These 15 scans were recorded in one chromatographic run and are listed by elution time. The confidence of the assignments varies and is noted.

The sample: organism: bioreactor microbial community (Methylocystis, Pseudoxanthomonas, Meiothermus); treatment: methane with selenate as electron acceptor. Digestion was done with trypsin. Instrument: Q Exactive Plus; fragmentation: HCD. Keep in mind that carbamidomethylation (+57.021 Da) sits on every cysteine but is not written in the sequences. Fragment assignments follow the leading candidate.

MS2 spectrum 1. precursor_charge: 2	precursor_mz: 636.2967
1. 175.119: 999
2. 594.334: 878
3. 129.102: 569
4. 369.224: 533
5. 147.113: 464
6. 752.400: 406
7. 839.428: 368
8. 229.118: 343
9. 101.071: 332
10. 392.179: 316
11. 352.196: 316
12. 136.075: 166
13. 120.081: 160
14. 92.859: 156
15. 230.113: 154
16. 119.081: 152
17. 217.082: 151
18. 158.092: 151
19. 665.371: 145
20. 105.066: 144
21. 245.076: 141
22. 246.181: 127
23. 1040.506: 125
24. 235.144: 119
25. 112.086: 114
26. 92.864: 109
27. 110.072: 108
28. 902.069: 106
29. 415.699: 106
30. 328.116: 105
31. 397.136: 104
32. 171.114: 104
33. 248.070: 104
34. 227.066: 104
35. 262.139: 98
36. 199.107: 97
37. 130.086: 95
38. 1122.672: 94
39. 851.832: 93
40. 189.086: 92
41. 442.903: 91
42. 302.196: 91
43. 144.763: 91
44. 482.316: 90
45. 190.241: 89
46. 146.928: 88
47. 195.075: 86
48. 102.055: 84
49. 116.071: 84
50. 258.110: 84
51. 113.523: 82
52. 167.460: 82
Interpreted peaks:
175.119 y1 +R
369.224 y3 +PP
594.334 y5 +PQ
665.371 y6 +A
752.400 y7 +S
839.428 y8 +S
245.076 b2 +ED
158.092 y1-NH3
352.196 y3-NH3
227.066 b2-H2O
328.116 b3-H2O
102.055 a1
217.082 a2
189.086 int TS
101.071 Imm-Q
112.086 Imm-R-NH3
Likeliest peptide: EDTSSSAPQPPR (almost certain, 99%)

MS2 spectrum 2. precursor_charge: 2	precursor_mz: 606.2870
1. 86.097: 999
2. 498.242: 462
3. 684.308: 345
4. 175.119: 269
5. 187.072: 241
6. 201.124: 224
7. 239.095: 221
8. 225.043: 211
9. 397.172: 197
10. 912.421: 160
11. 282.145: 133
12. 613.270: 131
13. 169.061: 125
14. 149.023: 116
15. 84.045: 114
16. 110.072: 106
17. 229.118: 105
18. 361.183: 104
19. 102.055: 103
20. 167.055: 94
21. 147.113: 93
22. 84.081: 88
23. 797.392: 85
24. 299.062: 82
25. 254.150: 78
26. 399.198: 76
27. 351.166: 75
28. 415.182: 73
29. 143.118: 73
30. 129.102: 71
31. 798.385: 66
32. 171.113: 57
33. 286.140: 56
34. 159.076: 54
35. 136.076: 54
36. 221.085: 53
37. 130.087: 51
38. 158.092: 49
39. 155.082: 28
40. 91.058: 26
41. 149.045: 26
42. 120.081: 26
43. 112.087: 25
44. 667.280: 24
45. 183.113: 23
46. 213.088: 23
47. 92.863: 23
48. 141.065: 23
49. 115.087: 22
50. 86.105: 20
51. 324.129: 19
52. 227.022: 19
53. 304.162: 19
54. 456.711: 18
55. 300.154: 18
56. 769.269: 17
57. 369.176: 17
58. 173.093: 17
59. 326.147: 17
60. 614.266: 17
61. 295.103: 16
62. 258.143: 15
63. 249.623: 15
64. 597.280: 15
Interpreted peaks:
175.119 y1 +R
304.162 y2 +E
361.183 y3 +G
498.242 y4 +H
613.270 y5 +D
684.308 y6 +A
797.392 y7 +I
399.198 y7 2+
912.421 y8 +D
456.711 y8 2+
187.072 b2 +EG
300.154 b3 +L
415.182 b4 +D
158.092 y1-NH3
667.280 y6-NH3
169.061 b2-H2O
282.145 b3-H2O
397.172 b4-H2O
102.055 a1
159.076 a2
597.280 p-H2O 2+
143.118 int GL-CO
171.113 int GL
201.124 int LD-CO
229.118 int LD
286.140 int GLD
324.129 int ADH
84.045 Imm-E-H2O
86.097 Imm-L/I
110.072 Imm-H
112.087 Imm-R-NH3
Likeliest peptide: EGLDIADHGER (almost certain, 99%)

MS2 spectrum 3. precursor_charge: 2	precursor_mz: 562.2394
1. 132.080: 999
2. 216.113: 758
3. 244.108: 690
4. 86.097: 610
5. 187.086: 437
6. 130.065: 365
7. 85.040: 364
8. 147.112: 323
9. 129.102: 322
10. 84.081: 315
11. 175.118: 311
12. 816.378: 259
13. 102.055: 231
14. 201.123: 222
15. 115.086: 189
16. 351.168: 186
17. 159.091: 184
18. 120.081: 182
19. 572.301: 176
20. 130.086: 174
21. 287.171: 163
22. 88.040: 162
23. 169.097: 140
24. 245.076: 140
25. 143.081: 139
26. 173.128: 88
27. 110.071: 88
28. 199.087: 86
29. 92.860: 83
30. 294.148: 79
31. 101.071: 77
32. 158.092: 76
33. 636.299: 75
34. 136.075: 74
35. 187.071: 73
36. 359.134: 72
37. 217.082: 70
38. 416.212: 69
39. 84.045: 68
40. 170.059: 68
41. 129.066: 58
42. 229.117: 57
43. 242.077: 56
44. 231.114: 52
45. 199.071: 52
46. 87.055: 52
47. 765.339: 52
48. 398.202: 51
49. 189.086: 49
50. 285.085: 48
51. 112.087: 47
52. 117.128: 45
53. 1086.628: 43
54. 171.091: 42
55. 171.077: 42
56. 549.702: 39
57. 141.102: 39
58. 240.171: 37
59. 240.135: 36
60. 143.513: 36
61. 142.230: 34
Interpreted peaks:
147.112 y1 +K
294.148 y2 +M(+15.99)
351.168 y3 +G
636.299 y6 +GVE
765.339 y7 +E
244.108 b2 +GW
359.134 b3 +D
129.102 y1-H2O
130.086 y1-NH3
287.171 y3-CH4SO
416.212 y4-CH4SO
572.301 y6-CH4SO
216.113 a2
84.045 Imm-E-H2O
84.081 Imm-K-NH3
88.040 Imm-D
102.055 Imm-E
159.091 Imm-W
Likeliest peptide: GWDEGVEGM(+15.99)K (almost certain, 99%)

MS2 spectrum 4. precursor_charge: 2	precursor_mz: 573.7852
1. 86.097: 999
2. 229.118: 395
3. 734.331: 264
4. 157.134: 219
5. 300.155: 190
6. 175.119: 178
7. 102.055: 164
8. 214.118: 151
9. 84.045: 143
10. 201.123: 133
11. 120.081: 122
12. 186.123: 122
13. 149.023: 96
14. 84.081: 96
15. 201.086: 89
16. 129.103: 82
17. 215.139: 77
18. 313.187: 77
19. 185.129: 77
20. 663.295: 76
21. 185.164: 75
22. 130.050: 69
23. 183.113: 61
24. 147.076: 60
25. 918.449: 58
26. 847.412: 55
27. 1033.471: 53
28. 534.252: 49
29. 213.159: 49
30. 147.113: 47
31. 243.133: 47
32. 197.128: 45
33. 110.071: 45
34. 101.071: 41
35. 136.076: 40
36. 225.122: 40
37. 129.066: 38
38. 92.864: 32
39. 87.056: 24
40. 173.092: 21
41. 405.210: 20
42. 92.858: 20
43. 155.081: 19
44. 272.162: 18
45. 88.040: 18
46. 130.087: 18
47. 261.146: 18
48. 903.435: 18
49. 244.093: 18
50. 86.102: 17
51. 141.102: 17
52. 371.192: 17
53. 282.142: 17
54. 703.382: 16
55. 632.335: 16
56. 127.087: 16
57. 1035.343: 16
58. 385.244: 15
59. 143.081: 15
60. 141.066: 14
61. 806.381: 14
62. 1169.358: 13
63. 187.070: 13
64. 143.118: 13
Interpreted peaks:
175.119 y1 +R
405.210 y3 +TE
534.252 y4 +E
663.295 y5 +E
734.331 y6 +A
847.412 y7 +I
918.449 y8 +A
1033.471 y9 +D
229.118 b2 +LD
300.155 b3 +A
282.142 b3-H2O
201.123 a2
272.162 a3
157.134 int AI-CO
173.092 int AE-CO
185.129 int AI
187.070 int DA
201.086 int AE
371.192 int DAIA
84.045 Imm-E-H2O
86.097 Imm-L/I
88.040 Imm-D
102.055 Imm-E
Likeliest peptide: LDAIAEETER (almost certain, 99%)

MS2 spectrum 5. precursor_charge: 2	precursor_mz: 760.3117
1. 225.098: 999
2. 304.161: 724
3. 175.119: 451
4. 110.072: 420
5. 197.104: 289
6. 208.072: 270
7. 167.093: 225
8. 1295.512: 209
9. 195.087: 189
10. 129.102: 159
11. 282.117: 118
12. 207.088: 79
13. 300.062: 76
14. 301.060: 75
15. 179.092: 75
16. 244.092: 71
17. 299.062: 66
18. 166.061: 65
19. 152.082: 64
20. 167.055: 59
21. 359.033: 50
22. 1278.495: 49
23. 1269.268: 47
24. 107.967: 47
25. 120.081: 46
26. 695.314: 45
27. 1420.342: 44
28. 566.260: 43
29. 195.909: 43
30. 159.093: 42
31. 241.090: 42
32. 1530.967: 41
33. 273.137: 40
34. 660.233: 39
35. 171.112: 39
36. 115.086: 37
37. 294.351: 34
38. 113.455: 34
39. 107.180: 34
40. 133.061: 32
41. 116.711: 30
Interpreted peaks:
175.119 y1 +R
304.161 y2 +E
566.260 y4 +FD
1295.512 y10
225.098 b2 +SH
282.117 b3 +G
1278.495 y10-NH3
207.088 b2-H2O
197.104 a2
167.093 int HG-CO
195.087 int HG
244.092 int NE
110.072 Imm-H
120.081 Imm-F
159.093 Imm-W
Likeliest peptide: SHGNENWEFDER (highly likely, 90%)

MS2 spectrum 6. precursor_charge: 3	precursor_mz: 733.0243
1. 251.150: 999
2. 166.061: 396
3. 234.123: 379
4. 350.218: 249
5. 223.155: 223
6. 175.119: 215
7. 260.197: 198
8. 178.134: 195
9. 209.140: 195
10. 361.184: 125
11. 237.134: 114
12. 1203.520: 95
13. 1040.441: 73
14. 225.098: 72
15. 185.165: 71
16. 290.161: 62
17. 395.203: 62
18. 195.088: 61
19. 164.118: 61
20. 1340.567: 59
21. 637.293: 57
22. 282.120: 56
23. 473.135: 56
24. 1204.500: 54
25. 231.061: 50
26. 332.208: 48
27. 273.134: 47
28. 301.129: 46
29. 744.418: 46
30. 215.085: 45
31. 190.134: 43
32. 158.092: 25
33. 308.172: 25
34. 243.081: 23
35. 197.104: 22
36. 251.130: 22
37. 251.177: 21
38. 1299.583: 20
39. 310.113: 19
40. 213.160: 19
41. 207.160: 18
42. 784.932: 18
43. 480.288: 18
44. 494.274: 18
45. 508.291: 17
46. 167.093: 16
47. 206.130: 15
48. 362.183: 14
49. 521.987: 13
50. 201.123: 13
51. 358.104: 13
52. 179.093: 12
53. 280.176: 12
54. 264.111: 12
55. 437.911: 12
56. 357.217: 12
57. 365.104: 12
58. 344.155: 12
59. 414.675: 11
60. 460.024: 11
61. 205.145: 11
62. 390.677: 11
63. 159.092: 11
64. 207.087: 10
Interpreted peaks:
175.119 y1 +R
361.184 y3 +GE
637.293 y5 +FE
1040.441 y9
1203.520 y10 +Y
1340.567 y11 +H
251.150 b2 +LH
350.218 b3 +V
744.418 b7
158.092 y1-NH3
344.155 y3-NH3
332.208 b3-H2O
223.155 a2
167.093 int HG-CO
185.165 int VL-CO
195.088 int HG
197.104 int SH-CO
201.123 int LS
207.087 int SH-H2O
209.140 int HV-CO
213.160 int VL
225.098 int SH
237.134 int HV
264.111 int SHG-H2O
273.134 int HY-CO
282.120 int SHG
301.129 int HY
308.172 int HGL
395.203 int LSHG
Likeliest peptide: LHVLSHGLHYGSCVFEGER (almost certain, 99%)

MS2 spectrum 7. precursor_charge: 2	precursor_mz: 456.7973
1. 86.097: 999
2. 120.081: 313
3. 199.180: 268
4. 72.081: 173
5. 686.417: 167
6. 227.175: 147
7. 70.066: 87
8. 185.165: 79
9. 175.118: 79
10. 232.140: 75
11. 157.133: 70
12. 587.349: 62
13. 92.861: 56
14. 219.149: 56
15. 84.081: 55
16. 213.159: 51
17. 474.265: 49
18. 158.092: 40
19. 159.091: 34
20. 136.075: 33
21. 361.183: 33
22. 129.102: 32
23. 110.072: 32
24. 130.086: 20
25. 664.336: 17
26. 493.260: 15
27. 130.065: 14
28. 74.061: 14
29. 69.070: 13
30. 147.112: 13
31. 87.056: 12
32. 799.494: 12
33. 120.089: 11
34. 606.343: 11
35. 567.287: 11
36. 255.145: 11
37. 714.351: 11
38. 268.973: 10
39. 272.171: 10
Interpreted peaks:
175.118 y1 +R
232.140 y2 +G
361.183 y3 +E
474.265 y4 +I
587.349 y5 +L
686.417 y6 +V
799.494 y7 +L
227.175 b2 +IL
158.092 y1-NH3
199.180 a2
185.165 int LV-CO
213.159 int LV
72.081 Imm-V
86.097 Imm-L/I
Likeliest peptide: ILVLIEGR (about even, 50%); alternatively ILVILEGR (about even, 50%)
The I/L forms fit the peaks equally well.

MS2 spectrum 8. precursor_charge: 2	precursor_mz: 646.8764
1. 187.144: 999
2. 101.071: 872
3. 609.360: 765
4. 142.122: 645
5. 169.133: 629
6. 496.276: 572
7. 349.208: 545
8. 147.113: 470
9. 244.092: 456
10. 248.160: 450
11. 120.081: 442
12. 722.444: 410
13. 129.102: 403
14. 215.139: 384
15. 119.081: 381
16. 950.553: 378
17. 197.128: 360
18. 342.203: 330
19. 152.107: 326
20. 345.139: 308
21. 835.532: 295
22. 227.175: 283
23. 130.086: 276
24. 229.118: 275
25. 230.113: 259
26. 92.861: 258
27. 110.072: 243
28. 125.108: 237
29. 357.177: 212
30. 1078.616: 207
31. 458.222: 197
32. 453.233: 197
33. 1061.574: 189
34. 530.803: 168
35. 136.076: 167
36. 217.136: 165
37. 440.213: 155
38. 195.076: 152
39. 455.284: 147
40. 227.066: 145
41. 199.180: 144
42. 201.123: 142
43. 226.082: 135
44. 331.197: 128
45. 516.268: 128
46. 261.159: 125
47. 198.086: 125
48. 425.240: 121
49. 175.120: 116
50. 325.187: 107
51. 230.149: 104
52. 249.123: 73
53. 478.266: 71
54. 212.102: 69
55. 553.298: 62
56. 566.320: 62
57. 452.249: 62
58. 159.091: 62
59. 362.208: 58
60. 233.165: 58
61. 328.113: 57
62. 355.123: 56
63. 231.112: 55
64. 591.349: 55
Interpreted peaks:
147.113 y1 +K
248.160 y2 +T
349.208 y3 +T
496.276 y4 +F
609.360 y5 +L
722.444 y6 +I
835.532 y7 +L
950.553 y8 +D
1078.616 y9 +Q
215.139 b2 +LT
458.222 b4 +QD
129.102 y1-H2O
130.086 y1-NH3
230.149 y2-H2O
331.197 y3-H2O
478.266 y4-H2O
591.349 y5-H2O
530.803 y9-H2O 2+
197.128 b2-H2O
325.187 b3-H2O
440.213 b4-H2O
553.298 b5-H2O
187.144 a2
199.180 int LI-CO
201.123 int DL-CO
212.102 int TQ-H2O
227.175 int LI
229.118 int DL
230.113 int TQ
231.112 int FT-H2O
233.165 int LF-CO
244.092 int QD
249.123 int FT
261.159 int LF
342.203 int DLI
345.139 int TQD
357.177 int QDL
362.208 int LFT
455.284 int DLIL
101.071 Imm-Q
120.081 Imm-F
Likeliest peptide: LTQDLILFTTK (almost certain, 99%)

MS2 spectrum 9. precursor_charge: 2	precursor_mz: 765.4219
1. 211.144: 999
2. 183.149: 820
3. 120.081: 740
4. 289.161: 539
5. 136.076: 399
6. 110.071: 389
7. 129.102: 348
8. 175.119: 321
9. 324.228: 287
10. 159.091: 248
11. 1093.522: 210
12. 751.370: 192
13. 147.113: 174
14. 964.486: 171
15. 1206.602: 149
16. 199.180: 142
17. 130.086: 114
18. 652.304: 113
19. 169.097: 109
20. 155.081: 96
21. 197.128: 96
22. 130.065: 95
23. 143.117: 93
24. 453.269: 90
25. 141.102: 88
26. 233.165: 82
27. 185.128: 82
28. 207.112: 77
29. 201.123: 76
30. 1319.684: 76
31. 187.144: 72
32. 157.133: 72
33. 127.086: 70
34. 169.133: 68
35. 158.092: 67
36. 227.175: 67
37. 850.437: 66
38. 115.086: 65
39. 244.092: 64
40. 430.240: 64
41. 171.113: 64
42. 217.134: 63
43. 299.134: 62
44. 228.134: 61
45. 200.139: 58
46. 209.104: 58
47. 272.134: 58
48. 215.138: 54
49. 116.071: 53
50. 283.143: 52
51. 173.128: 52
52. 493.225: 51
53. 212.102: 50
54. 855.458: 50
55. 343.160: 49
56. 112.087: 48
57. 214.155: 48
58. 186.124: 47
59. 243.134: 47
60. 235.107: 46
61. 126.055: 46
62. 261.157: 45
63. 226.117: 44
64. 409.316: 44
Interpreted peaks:
175.119 y1 +R
289.161 y2 +N
652.304 y5 +TFD
751.370 y6 +V
850.437 y7 +V
964.486 y8 +N
1093.522 y9 +E
1206.602 y10 +I
1319.684 y11 +L
211.144 b2 +IP
324.228 b3 +L
158.092 y1-NH3
272.134 y2-NH3
183.149 a2
173.128 int VT-CO
199.180 int LI-CO
201.123 int VT
215.138 int IE-CO
227.175 int LI
243.134 int IE
244.092 int EN
343.160 int ENV
453.269 int PLIE
112.087 Imm-R-NH3
120.081 Imm-F
Likeliest peptide: IPLIENVVTFDNR (almost certain, 99%)

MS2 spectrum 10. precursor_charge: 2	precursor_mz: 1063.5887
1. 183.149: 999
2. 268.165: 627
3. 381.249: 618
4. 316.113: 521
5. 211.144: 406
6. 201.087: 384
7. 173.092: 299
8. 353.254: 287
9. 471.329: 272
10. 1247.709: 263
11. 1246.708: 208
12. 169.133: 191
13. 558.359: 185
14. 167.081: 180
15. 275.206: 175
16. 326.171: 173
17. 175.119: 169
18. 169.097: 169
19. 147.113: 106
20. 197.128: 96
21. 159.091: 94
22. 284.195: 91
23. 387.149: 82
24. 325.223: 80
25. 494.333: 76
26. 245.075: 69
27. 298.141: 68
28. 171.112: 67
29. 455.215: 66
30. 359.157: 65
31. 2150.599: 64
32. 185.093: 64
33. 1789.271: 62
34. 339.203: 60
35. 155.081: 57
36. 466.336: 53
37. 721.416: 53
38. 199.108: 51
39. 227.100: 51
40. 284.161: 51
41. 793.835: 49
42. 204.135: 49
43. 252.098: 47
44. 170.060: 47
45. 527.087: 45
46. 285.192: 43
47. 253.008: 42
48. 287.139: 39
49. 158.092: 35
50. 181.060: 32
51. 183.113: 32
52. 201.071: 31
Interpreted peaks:
147.113 y1 +K
275.206 y2 +K
471.329 y4 +PV
558.359 y5 +S
721.416 y6 +Y
1246.708 y11
201.087 b2 +AE
316.113 b3 +D
387.149 b4 +A
173.092 a2
359.157 a4
268.165 int PIG
284.161 int SPV
284.195 int IGL
325.223 int PVK
326.171 int PID
339.203 int APIG
381.249 int PIGL
494.333 int PIGLI
1247.709 y11 M+1
Likeliest peptide: AEDAPIGLIPIDSLYSPVKK (highly likely, 90%)

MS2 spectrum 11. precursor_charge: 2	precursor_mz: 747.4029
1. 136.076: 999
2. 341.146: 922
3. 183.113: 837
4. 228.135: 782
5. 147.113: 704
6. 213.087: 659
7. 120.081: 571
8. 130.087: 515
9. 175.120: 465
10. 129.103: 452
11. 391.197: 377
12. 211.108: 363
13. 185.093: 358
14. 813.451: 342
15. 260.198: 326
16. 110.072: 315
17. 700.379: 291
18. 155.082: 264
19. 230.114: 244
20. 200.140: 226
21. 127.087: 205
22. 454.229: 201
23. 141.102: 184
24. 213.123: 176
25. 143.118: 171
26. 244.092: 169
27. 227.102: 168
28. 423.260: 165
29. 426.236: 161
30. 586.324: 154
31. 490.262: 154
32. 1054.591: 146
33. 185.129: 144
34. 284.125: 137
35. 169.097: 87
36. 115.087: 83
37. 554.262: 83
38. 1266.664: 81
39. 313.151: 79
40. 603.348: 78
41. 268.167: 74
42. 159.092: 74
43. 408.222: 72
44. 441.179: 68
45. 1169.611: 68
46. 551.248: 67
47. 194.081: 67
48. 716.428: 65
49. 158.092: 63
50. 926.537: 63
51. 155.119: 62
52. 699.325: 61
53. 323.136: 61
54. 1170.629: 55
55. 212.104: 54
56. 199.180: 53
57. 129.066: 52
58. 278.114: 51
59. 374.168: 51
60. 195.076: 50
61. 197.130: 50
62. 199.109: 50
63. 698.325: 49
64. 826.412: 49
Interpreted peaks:
147.113 y1 +K
260.198 y2 +I
423.260 y3 +Y
586.324 y4 +Y
813.451 y6 +LN
926.537 y7 +I
1054.591 y8 +Q
1169.611 y9 +D
1266.664 y10 +P
228.135 b2 +LN
129.103 y1-H2O
130.087 y1-NH3
211.108 b2-NH3
551.248 b5-NH3
200.140 a2
341.146 int PDQ
391.197 int LNY
441.179 int NYY
454.229 int PDQI
554.262 int LNYY
136.076 Imm-Y
Likeliest peptide: LNPDQILNYYIK (almost certain, 99%)

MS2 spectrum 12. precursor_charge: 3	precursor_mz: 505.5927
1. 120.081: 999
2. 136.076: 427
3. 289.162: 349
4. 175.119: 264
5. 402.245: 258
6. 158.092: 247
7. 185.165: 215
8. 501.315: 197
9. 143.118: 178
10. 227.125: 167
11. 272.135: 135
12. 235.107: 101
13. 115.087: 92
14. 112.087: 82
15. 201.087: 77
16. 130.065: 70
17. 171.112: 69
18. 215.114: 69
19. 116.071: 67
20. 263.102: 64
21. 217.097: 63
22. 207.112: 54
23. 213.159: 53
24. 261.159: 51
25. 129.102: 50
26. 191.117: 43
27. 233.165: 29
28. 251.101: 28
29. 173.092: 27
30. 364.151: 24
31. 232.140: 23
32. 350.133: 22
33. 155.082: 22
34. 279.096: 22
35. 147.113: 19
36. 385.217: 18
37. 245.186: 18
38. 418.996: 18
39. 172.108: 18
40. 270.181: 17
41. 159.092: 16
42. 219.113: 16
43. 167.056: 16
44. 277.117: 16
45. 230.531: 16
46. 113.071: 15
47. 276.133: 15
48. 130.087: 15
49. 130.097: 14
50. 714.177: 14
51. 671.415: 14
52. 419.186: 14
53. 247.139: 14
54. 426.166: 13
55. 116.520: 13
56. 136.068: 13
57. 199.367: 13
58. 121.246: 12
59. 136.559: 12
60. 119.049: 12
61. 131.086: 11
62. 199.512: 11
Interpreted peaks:
175.119 y1 +R
232.140 y2 +G
289.162 y3 +G
402.245 y4 +I
501.315 y5 +V
671.415 y7 +GI
263.102 b2 +FD
426.166 b3 +Y
158.092 y1-NH3
215.114 y2-NH3
272.135 y3-NH3
385.217 y4-NH3
235.107 a2
143.118 int GI-CO
171.112 int GI
173.092 int AE-CO
185.165 int IV-CO
191.117 int FA-CO
201.087 int AE
213.159 int IV
219.113 int FA
251.101 int DY-CO
270.181 int GIV
276.133 int FAG
277.117 int EF
279.096 int DY
350.133 int DYA
364.151 int YAE
112.087 Imm-R-NH3
120.081 Imm-F
136.076 Imm-Y
Likeliest peptide: FDYAEFAGIVIGGR (almost certain, 99%)

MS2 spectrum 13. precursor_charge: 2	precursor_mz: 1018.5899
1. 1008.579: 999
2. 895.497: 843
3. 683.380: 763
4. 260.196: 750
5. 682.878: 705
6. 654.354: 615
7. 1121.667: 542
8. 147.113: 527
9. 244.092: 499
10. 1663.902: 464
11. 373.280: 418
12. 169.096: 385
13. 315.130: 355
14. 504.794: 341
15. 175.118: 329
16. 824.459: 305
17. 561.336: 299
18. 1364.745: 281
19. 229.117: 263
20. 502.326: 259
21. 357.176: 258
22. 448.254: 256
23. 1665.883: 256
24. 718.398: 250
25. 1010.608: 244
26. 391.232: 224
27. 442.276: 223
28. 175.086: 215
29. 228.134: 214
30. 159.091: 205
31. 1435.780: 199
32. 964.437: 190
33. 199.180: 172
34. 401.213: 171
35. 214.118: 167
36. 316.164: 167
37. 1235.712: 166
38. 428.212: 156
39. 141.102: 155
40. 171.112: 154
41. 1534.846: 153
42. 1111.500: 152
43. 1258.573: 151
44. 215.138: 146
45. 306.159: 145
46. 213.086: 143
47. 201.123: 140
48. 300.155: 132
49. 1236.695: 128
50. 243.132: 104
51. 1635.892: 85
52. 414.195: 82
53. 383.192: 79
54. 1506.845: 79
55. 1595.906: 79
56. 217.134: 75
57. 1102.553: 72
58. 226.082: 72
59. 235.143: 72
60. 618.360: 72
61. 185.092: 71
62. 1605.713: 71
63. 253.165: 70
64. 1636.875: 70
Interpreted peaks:
147.113 y1 +K
260.196 y2 +L
373.280 y3 +I
502.326 y4 +E
442.276 b4
654.354 b6 +PD
824.459 b8 +AV
895.497 b9 +A
448.254 b9 2+
1008.579 b10 +I
504.794 b10 2+
1121.667 b11 +L
561.336 b11 2+
1235.712 b12 +N
618.360 b12 2+
1364.745 b13 +E
682.878 b13 2+
1435.780 b14 +A
718.398 b14 2+
1534.846 b15 +V
1663.902 b16 +E
171.112 int AV
185.092 int PD-CO
201.123 int VE-CO
213.086 int PD
215.138 int TL
226.082 int NE-H2O
228.134 int LN
229.117 int VE
243.132 int EI
244.092 int NE
300.155 int EAV
315.130 int NEA
357.176 int LNE
383.192 int PDAV
414.195 int NEAV
428.212 int LNEA
683.380 b13 2+ M+1
Likeliest peptide: ATLRPDAVAILNEAVEILK (almost certain, 99%)

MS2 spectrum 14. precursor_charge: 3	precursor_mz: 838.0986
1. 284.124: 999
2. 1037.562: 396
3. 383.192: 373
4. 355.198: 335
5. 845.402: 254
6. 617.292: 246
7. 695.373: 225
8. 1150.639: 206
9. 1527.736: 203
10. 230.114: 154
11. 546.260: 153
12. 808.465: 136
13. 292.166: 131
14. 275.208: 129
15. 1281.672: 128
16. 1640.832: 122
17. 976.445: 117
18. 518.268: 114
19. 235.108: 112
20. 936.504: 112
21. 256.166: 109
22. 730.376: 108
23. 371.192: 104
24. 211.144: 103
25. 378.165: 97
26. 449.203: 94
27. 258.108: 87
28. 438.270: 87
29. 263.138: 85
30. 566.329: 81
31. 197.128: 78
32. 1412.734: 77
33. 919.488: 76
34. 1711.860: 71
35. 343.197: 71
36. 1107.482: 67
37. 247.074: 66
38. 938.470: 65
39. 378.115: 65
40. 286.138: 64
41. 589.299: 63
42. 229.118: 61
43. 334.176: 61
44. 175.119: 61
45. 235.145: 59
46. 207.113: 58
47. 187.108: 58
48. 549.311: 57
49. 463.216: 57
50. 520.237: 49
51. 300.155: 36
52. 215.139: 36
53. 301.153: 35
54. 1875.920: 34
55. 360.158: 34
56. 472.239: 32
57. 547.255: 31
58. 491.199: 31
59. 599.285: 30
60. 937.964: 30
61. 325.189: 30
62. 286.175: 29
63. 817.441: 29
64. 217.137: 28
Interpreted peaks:
275.208 y2 +KK
438.270 y3 +Y
566.329 y4 +Q
695.373 y5 +E
808.465 y6 +I
936.504 y7 +Q
1037.562 y8 +T
1150.639 y9 +I
1281.672 y10 +M
1412.734 y11 +M
1527.736 y12 +D
1640.832 y13 +I
1711.860 y14 +A
937.964 y15 2+ +Y
256.166 b3 +VGV
549.311 y4-NH3
919.488 y7-NH3
284.124 int PAD
286.138 int ADV
300.155 int AID
325.189 int GVPA
334.176 int VYA
343.197 int ITQ
360.158 int IDM
371.192 int QIE
378.115 int DMM
378.165 int DVY
383.192 int VPAD
449.203 int ADVY
463.216 int YAID
472.239 int TQIE
491.199 int IDMM
617.292 int PADVYA
938.470 y15 2+ M+1
Likeliest peptide: VGVPADVYAIDMMITQIEQYKK (almost certain, 99%)

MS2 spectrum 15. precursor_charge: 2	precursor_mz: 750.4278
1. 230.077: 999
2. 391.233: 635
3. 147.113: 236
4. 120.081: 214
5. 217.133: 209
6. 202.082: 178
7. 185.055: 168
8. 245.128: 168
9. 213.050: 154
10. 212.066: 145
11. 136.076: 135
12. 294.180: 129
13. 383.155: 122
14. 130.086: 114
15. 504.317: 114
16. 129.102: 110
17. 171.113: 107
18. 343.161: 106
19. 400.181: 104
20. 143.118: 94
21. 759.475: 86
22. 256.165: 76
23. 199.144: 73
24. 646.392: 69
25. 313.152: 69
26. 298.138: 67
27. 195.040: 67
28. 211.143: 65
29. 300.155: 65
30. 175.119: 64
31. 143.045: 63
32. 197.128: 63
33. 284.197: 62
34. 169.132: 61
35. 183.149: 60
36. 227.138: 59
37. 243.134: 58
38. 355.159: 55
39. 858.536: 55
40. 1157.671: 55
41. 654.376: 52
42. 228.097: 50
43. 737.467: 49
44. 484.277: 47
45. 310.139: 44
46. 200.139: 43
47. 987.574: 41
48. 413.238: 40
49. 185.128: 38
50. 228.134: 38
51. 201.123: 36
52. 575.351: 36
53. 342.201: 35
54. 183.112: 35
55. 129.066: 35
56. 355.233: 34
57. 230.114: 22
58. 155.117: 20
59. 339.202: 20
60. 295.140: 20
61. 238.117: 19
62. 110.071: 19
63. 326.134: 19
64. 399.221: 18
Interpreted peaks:
147.113 y1 +K
294.180 y2 +F
391.233 y3 +P
504.317 y4 +L
575.351 y5 +A
646.392 y6 +A
759.475 y7 +L
858.536 y8 +V
987.574 y9 +E
230.077 b2 +DN
343.161 b3 +L
400.181 b4 +G
129.102 y1-H2O
130.086 y1-NH3
212.066 b2-H2O
213.050 b2-NH3
326.134 b3-NH3
383.155 b4-NH3
202.082 a2
143.118 int LG-CO
171.113 int LG
183.149 int LP-CO
185.128 int LA
200.139 int NL-CO
211.143 int LP
217.133 int PF-CO
228.134 int NL
243.134 int LE
245.128 int PF
256.165 int LAA
284.197 int LGL
300.155 int GLE
342.201 int LEV
355.233 int VLAA
399.221 int GLEV
413.238 int LGLE
120.081 Imm-F
Likeliest peptide: DNLGLEVLAALPFK (almost certain, 99%)